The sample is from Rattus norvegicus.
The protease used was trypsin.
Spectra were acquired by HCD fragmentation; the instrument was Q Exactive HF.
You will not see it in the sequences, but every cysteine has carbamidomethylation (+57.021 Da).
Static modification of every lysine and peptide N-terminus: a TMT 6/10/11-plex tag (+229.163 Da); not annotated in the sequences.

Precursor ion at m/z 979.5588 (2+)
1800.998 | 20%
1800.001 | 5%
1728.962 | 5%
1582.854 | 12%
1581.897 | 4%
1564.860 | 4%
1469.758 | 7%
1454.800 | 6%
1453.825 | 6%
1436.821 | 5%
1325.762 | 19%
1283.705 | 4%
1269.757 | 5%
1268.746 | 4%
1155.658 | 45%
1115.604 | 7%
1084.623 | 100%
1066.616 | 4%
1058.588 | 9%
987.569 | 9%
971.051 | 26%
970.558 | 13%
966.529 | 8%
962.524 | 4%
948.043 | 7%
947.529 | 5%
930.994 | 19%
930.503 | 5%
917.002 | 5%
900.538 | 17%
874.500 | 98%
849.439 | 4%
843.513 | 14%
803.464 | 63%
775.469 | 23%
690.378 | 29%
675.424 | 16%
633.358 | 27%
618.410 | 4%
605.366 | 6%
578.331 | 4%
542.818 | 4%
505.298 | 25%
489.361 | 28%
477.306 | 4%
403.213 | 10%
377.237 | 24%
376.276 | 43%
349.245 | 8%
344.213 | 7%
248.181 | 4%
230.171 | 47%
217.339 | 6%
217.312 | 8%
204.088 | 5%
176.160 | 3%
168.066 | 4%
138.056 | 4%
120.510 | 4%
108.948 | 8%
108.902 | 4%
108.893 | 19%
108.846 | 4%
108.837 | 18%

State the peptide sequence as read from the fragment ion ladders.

The precursor at m/z 979.5588, charge 2+, has a neutral mass of 1957.103 Da.

y series, read from the C-terminus, starting from water plus a proton (19.018):
y1 376.276: +357.258 = K(+229.16)
y2 489.361: +113.085 = L/I
y3 618.410: +129.049 = E
y4 675.424: +57.014 = G
y6 843.513: +168.089 = possibly A + P
y7 900.538: +57.025 = G
y8 987.569: +87.031 = S
y9 1084.623: +97.054 = P
y10 1155.658: +71.035 = A
y11 1268.746: +113.088 = L/I
y12 1325.762: +57.016 = G
y13 1453.825: +128.063 = Q
y14 1581.897: +128.072 = Q
Taking the last y ion from MH+ leaves 376.21 = F with the terminal +229.16

b series, N-terminal residue first, counted from a proton (1.007):
b1 377.237: +376.230 = F with the terminal +229.16
b2 505.298: +128.061 = Q
b3 633.358: +128.060 = Q
b4 690.378: +57.020 = G
b5 803.464: +113.086 = L/I
b6 874.500: +71.036 = A
b8 1058.588: +184.088 = possibly P + S
b9 1115.604: +57.016 = G
b11 1283.705: +168.101 = possibly A + P
b13 1469.758: +186.053 = possibly A + D, or E + G
b14 1582.854: +113.096 = L/I
From the last b ion up to MH+ less water: 357.25 = K(+229.16)

These singly charged ions give only part of the sequence: FQQGLAPSG<gap 168.101>GELK. Leu and Ile weigh the same, so both are written L.

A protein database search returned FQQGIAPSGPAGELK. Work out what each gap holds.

168.101 = PA (calculated 168.090)
Peptide mass: 1957.104 Da (calculated).

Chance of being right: 99%
Explained peaks:
ion	m/z
tag ion	230.171
a1	349.245
y1	376.276
b1	377.237
a2	477.306
y2	489.361
b2	505.298
y9²⁺	542.818
y10²⁺	578.331
a3	605.366
y3	618.410
b3	633.358
y4	675.424
b4	690.378
a5	775.469
b5	803.464
y6	843.513
b6	874.500
y7	900.538
p-H2O²⁺	970.558
p-NH3²⁺	971.051
y8	987.569
b8	1058.588
y9-H2O	1066.616
y9	1084.623
b9	1115.604
y10	1155.658
y11	1268.746
y11 isotope	1269.757
b11	1283.705
y12	1325.762
y13	1453.825
b13	1469.758
y14	1581.897
b14	1582.854